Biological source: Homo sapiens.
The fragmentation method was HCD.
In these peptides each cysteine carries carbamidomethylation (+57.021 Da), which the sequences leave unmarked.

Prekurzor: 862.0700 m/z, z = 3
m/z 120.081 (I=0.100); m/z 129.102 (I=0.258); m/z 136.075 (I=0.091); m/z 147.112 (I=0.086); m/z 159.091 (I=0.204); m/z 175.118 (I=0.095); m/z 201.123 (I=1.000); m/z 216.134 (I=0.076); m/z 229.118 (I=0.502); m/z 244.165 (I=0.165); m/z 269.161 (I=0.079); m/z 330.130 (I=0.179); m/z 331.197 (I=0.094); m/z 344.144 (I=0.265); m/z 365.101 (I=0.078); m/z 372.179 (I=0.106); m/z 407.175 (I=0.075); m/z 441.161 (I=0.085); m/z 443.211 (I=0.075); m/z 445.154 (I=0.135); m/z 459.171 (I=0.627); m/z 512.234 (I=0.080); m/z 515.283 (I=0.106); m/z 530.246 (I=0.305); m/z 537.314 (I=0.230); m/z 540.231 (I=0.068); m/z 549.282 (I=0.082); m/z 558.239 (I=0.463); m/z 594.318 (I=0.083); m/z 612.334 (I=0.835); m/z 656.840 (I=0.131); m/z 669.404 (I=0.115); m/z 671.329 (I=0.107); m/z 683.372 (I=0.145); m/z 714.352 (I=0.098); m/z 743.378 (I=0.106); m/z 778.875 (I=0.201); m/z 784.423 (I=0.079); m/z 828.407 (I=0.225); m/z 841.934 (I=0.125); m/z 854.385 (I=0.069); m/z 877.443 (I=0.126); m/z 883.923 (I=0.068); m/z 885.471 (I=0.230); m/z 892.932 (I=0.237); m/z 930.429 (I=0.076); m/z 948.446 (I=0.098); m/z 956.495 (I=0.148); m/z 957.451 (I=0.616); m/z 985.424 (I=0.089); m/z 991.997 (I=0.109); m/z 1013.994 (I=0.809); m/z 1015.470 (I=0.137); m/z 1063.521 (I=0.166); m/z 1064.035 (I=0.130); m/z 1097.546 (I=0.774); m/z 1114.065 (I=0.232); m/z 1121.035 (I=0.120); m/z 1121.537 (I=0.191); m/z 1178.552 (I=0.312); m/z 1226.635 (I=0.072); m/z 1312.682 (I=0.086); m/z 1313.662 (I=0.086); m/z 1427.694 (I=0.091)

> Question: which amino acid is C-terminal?
Lysine, written K.

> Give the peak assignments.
[(147.112, "y1"), (244.165, "y2"), (331.197, "y3"), (515.283, "y5"), (612.334, "y6"), (683.372, "y7"), (784.423, "y8"), (885.471, "y9"), (1097.546, "y11"), (549.282, "y11(2+)"), (1312.682, "y13"), (656.840, "y13(2+)"), (1427.694, "y14"), (714.352, "y14(2+)"), (778.875, "y15(2+)"), (828.407, "y16(2+)"), (892.932, "y17(2+)"), (957.451, "y18(2+)"), (1013.994, "y19(2+)"), (1063.521, "y20(2+)"), (1121.035, "y21(2+)"), (1178.552, "y22(2+)"), (229.118, "b2"), (344.144, "b3"), (459.171, "b4"), (558.239, "b5"), (671.329, "b6"), (129.102, "y1-H2O"), (594.318, "y6-H2O"), (883.923, "y17-H2O(2+)"), (948.446, "y18-H2O(2+)"), (441.161, "b4-H2O"), (540.231, "b5-H2O"), (201.123, "a2"), (530.246, "a5"), (216.134, "int. SK"), (330.130, "int. DDV"), (372.179, "int. IEE"), (443.211, "int. LDDV"), (1121.537, "y21(2+)+i")]

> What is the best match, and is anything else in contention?
* DLDDVIEEVEDSKPDTTAPPSSPK [very likely, 90%]

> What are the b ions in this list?
b2, b3, b4, b5 and b6.